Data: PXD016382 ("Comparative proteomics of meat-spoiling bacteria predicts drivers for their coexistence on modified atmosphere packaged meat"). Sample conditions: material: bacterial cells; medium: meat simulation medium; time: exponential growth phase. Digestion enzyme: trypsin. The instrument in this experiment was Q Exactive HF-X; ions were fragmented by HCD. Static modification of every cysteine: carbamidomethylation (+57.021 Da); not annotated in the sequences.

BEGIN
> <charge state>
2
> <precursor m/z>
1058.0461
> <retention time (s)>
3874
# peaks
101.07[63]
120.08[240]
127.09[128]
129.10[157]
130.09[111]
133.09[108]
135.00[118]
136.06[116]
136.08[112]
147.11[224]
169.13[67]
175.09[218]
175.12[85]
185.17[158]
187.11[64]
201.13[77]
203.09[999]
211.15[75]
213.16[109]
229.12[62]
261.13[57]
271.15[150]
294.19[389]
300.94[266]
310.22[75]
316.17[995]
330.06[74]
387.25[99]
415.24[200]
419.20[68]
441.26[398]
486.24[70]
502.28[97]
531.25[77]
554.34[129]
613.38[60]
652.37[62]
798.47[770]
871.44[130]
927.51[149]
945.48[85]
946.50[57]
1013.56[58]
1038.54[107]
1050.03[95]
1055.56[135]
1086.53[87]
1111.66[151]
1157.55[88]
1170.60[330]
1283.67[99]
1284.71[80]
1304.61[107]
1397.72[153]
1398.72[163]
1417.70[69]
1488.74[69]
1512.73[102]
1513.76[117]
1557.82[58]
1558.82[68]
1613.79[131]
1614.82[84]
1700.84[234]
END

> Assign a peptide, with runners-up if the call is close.
AMIVSTDNLDQEPFLFFK, probability 99%

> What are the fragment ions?
y1 147.11, y2 294.19, y3 441.26, y4 554.34, y6 798.47, y7 927.51, y8 1055.56, y9 1170.60, y11 1397.72, y13 1613.79, y14 1700.84, b2 203.09, b3 316.17, b4 415.24, b5 502.28, b9 945.48, y1-H2O 129.10, y1-NH3 130.09, y8-NH3 1038.54, a2 175.09, a4 387.25, int(IV-CO) 185.17, int(VS) 187.11, int(LD-CO) 201.13, int(IV) 213.16, int(LD) 229.12, Imm-Q 101.07, Imm-F 120.08, y11 M+1 1398.72

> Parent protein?
IDEAL domain-containing protein (CNY62_09900, A0A291BZS6, Brochothrix thermosphacta), residues 56 to 73 (not unique: other genes encoding it, 1).

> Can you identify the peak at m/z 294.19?
The peak at m/z 294.19 is the ion y2, which here means the last 2 residues (FK), charge 1+.